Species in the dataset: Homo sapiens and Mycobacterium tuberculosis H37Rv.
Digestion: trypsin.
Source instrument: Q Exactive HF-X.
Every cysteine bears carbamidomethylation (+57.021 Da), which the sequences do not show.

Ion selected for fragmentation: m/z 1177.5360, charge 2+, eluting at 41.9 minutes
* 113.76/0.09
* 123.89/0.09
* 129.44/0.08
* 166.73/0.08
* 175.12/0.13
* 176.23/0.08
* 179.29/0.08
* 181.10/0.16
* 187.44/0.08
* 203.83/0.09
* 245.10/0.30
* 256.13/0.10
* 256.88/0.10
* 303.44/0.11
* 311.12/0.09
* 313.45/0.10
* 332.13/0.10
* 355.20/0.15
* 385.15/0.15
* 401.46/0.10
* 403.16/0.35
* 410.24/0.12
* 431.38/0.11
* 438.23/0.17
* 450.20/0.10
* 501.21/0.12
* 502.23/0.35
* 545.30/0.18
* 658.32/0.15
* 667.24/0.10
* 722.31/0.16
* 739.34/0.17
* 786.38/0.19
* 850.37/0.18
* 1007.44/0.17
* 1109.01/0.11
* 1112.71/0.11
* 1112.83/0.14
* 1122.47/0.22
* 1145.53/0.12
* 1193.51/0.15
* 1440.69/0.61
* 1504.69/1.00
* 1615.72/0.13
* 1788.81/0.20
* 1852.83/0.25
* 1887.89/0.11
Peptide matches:
- M[+15.9949]PSAVGYQPTLADEM[+15.9949]GELQER | 0.99
PTMs: oxidation on M1 and oxidation on M15; Theoretical neutral mass: 2353.0566 Da; Precursor mass error: +0.4 ppm; Matched intensity: 68%; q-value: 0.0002; Protein: ATP synthase subunit beta (atpD, P9WPU5); Position in protein: 284-304; Species: Mycobacterium tuberculosis; Neutral mass: 2353.057 Da; Residues the ladder does not order: M1-P2, G6-Y7, P9-L11, E14-E17, L18-E20
Assigned peaks: y1 +R 175.12, y4 +LQE 545.30, y8 1007.44, y9 +D 1122.47, y10 +A 1193.51, y13 +PTL 1504.69, y16 +GYQ 1852.83, b2 +M[+15.9949]P 245.10, b3 +S 332.13, b4 +A 403.16, b5 +V 502.23, b7 +GY 722.31, b8 +Q 850.37, y13-CH4SO 1440.69, y14-NH3 1615.72, b2-CH4SO 181.10, b4-H2O 385.15, b5-CH4SO 438.23, b7-CH4SO 658.32, b8-CH4SO 786.38, precursor-CH4SO++ 1145.53, PSA internal 256.13, PSAV internal 355.20